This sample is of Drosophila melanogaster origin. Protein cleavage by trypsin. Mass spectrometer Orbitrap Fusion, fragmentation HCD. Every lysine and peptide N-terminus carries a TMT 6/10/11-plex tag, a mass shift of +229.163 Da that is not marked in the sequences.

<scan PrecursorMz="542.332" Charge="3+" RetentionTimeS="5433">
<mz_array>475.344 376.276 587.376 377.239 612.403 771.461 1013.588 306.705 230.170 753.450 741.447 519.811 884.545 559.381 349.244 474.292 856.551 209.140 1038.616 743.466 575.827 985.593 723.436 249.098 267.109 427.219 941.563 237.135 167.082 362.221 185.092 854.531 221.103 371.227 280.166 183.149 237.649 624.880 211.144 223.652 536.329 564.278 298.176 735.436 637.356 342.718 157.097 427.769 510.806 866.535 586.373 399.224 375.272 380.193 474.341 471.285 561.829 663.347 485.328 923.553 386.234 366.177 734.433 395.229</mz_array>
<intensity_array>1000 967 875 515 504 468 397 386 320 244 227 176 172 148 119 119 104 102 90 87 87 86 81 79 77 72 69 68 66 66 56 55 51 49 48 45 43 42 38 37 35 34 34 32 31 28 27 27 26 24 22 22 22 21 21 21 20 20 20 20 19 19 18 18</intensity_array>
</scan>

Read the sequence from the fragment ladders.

The precursor at m/z 542.332, charge 3+, has a neutral mass of 1623.974 Da.

y ions: C-terminus first, starting mass water plus a proton (19.018):
y1 376.276: +357.258 = K(+229.16)
y2 475.344: +99.068 = V
y3 612.403: +137.059 = H
y4 741.447: +129.044 = E
y5 854.531: +113.084 = L/I
y6 941.563: +87.032 = S
y7 1038.616: +97.053 = P
Delta mass, final y ion to intact peptide (MH+): 586.37 = residues left unassigned

b series read N-terminus first; origin at a proton (1.007):
b1 377.239: +376.232 = F with the terminal +229.16
b2 474.292: +97.053 = P
b3 587.376: +113.084 = L/I
b5 771.461: +184.085 = tentatively P + S, order unknown
b6 884.545: +113.084 = L/I
b7 1013.588: +129.043 = E
Subtracting water and the last b ion from MH+: 593.38 = residues left unassigned

Match: FPLPSLEHVK, calculated mass 1623.975 Da. The mass differences alone cannot distinguish L from I.

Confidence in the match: very high
Assigned peaks: 157.10 is int(PS-CO); 167.08 is int(PS-H2O); 183.15 is int(PL-CO); 185.09 is int(PS); 209.14 is int(HV-CO); 211.14 is int(PL); 230.17 is intact tag; 237.14 is int(HV); 249.10 is int(EH-H2O); 267.11 is int(EH); 280.17 is int(LPS-H2O); 298.18 is int(LPS); 306.71 is y3++; 349.24 is a1; 362.22 is y4-H2O++; 366.18 is int(EHV); 371.23 is y4++; 376.28 is y1; 377.24 is b1; 380.19 is int(LEH); 395.23 is int(PLPS); 427.22 is int(PSLE); 427.77 is y5++; 471.29 is y6++; 474.29 is b2; 475.34 is y2; 510.81 is y7-H2O++; 519.81 is y7++; 536.33 is p-H2O+++; 559.38 is a3; 564.28 is int(PSLEH); 575.83 is b8++; 587.38 is b3; 612.40 is y3; 624.88 is y9++; 637.36 is int(PLPSLE); 663.35 is int(PSLEHV); 723.44 is y4-H2O; 741.45 is y4; 743.47 is a5; 753.45 is b5-H2O; 771.46 is b5; 854.53 is y5; 856.55 is a6; 866.54 is b6-H2O; 884.55 is b6; 923.55 is y6-H2O; 941.56 is y6; 985.59 is a7; 1013.59 is b7; 1038.62 is y7